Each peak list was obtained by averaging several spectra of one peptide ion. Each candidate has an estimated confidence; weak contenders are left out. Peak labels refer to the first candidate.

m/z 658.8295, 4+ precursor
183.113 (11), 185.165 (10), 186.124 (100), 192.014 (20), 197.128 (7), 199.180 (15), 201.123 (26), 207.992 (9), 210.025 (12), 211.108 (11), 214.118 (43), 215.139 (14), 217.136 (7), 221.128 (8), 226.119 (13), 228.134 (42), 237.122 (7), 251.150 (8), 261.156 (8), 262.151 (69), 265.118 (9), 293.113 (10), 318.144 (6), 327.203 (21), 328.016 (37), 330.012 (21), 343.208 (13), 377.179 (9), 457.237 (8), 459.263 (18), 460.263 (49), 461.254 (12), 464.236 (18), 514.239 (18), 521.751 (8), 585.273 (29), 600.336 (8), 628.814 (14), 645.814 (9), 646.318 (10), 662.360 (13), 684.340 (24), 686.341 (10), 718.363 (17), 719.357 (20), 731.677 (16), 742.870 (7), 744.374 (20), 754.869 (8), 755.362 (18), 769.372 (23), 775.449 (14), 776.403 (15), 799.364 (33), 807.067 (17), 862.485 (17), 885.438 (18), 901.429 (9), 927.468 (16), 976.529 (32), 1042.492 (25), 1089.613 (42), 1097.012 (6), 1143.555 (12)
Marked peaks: 186.124 a2, 197.128 internal TL-18, 214.118 b2, 215.139 internal TL, 262.151 y2, 327.203 b3, 377.179 y3, 457.237 internal LDID, 464.236 y8^2, 514.239 y4, 521.751 y9^2, 585.273 y5, 628.814 y11^2, 684.340 y6, 731.677 y20^3, 742.870 y13^2, 769.372 y21^3, 799.364 y7, 807.067 y22^3, 885.438 y16^2, 927.468 y8, 1042.492 y9, 1097.012 y20^2
Best hit: NVLLGDNHGLDIDTLDKDVAHDSR
How sure: very high, 99%
Modified residues: none | Chemical formula: C110H178N34O41 | Calculated monoisotopic mass: 2631.2889 Da | Share of listed intensity explained: 45% | Backbone bonds with an ion: 14 of 23 | Organism: Escherichia coli | Residues the ladder does not order: N1-V2, G5-H8, G9-D11, I12-D13, T14-L15, S23-R24

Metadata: Sampled organism(s): Escherichia coli. MS2 fragmentation method: HCD.